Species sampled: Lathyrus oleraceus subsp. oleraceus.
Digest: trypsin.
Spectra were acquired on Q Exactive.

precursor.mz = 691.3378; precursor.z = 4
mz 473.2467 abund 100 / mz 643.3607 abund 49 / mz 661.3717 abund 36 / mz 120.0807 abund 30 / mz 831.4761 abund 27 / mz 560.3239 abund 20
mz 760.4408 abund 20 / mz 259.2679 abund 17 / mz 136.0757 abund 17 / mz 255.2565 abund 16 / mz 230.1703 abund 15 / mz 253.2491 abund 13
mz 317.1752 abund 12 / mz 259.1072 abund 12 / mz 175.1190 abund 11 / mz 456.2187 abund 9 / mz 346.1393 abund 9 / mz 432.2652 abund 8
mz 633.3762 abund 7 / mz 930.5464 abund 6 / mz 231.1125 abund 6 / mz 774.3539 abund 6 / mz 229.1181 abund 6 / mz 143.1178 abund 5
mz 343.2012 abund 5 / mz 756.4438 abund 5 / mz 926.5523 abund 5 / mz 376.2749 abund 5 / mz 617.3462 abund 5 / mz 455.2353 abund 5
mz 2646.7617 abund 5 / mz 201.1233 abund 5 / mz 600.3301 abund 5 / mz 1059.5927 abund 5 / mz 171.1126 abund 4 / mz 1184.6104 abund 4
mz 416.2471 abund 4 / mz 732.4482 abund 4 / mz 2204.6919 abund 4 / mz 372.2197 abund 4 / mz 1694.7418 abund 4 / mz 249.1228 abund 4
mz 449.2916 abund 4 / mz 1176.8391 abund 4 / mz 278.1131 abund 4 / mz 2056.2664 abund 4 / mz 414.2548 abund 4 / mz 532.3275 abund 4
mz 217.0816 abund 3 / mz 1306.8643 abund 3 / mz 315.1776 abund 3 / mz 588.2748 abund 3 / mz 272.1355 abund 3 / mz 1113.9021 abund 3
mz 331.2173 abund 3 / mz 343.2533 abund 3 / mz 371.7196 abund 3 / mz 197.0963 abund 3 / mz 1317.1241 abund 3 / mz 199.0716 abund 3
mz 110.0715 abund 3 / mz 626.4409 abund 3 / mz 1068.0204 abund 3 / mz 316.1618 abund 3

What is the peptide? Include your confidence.
[TMT6plex]-TTQTVAVEFDTFYNAAWDPSNR, probability 0.99

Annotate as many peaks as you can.
120.0807	imm F
136.0757	imm Y
143.1178	int VA-CO
171.1126	int VA
175.1190	y1
199.0716	int DT-H2O
201.1233	int TV
217.0816	int DT
229.1181	int VE
230.1703	intact tag
231.1125	int TF-H2O
249.1228	int TF
272.1355	y2-NH3
278.1131	int YN
331.2173	b1
414.2548	b2-H2O
432.2652	b2
455.2353	y4-H2O
456.2187	y4-NH3
473.2467	y4
532.3275	a3
560.3239	b3
588.2748	y5
633.3762	a4
643.3607	b4-H2O
661.3717	b4
732.4482	a5
760.4408	b5
774.3539	y6
831.4761	b6
930.5464	b7
1059.5927	b8

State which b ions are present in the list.
b1, b2, b3, b4, b5, b6, b7 and b8.

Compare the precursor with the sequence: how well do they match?
The deviation from the calculated m/z of 691.3369 is +1.2 ppm.

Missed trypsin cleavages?
No missed cleavages.

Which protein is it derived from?
Lectin (LECA, P02867, Pisum sativum), residues 142 to 163 (shared; other genes: 1).